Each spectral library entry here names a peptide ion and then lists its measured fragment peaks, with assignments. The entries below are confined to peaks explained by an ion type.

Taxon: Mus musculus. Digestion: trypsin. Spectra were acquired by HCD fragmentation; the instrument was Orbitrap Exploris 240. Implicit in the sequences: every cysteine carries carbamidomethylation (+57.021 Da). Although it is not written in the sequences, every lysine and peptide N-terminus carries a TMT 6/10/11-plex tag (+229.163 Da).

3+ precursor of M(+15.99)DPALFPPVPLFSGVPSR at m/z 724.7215
[
1252.686;155 = y12
1155.632;290 = y11
1058.580;93 = y10
959.514;1000 = y9
941.505;57 = y9-18
920.460;365 = b6
892.466;107 = a6
862.460;152 = y8
856.464;173 = b6-64
773.394;561 = b5
749.382;301 = y7
745.400;236 = a5
709.395;329 = b5-64
660.312;568 = b4
632.318;108 = a4
626.845;130 = y12^2+
602.316;180 = y6
596.316;293 = b4-64
589.275;55 = b3
515.283;92 = y5
492.225;248 = b2
428.227;337 = b2-64
359.199;144 = y3
342.171;150 = y3-17
294.177;219 = int PPV
230.166;153 = cleaved tag
211.140;147 = int PL
197.125;87 = int PV
195.110;122 = int PP
185.089;49 = int PS
183.146;219 = int PL-28
169.131;168 = int PV-28
120.079;728 = imm F
]
Match probability: 0.99

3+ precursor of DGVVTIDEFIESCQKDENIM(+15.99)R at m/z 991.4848
[
1590.754;202 = y11-64
1461.709;225 = y10-64
1205.601;310 = b9
1148.061;177 = b16^2+
1058.539;590 = b8
970.148;1000 = precursor-64^3+
929.500;770 = b7
814.475;256 = b6
729.341;161 = y6-64
701.391;738 = b5
683.382;242 = b5-18
614.316;643 = y5-64
600.346;811 = b4
572.352;145 = a4
501.279;811 = b3
485.277;246 = y4-64
473.285;517 = a3
402.213;263 = b2
345.192;368 = b1
230.166;833 = cleaved tag
175.116;433 = y1
133.041;191 = imm C(cam)
120.079;703 = imm F
]
Match probability: 0.99

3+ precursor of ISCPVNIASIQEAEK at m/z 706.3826
[
1171.614;62 = b9
1153.604;182 = b9-18
1143.620;22 = a9
1104.590;67 = y8
1084.584;117 = b8
1033.554;131 = y7
1013.548;137 = b7
985.552;38 = a7
946.526;70 = y6
900.466;878 = b6
872.470;89 = a6
833.442;341 = y5
816.416;174 = y5-17
815.432;79 = y5-18
786.425;427 = b5
758.430;108 = a5
687.374;90 = y4-18
590.308;1000 = b3
576.346;501 = y3
572.299;49 = b3-18
562.313;128 = a3
505.310;311 = y2
487.299;57 = y2-18
430.280;98 = b2
408.221;77 = y5-18^2+
376.270;352 = y1
343.249;69 = b1
315.254;31 = a1
311.166;109 = int PVN
258.104;52 = int QE
242.146;36 = int IQ
240.094;27 = int QE-18
230.166;255 = cleaved tag
230.110;21 = int QE-28
228.131;80 = int NI
201.120;26 = int SI
200.136;99 = int NI-28
183.110;21 = int SI-18
173.126;75 = int SI-28
]
Match probability: 0.99

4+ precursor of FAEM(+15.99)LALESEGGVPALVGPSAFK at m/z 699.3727
[
1215.711;118 = y10
1150.583;203 = b8
1086.584;82 = b8-64
1021.542;206 = b7
934.541;188 = y7
908.460;898 = b6
880.461;69 = a6
844.464;263 = b6-64
837.423;399 = b5
835.474;905 = y6
809.429;112 = a5
778.455;615 = y5
773.427;125 = b5-64
724.341;1000 = b4
681.402;491 = y4
663.391;83 = y4-18
660.348;219 = b4-64
594.373;552 = y3
577.310;519 = b3
523.336;636 = y2
448.269;207 = b2
389.731;87 = y5^2+
381.244;117 = int VPAL
377.232;67 = b1
376.271;708 = y1
331.120;92 = int SEGG
282.177;457 = int PAL
277.081;91 = int EM(+15.99)
274.100;95 = int SEG
243.130;117 = int LE
242.110;78 = int GPS
230.166;297 = cleaved tag
224.099;83 = int GPS-18
217.078;82 = int ES
199.068;65 = int ES-18
185.126;72 = int LA
185.089;88 = int PS
169.095;555 = int PA
167.080;79 = int PS-18
155.079;114 = int GP
141.100;189 = int PA-28
120.079;124 = imm F
]
Match probability: 0.99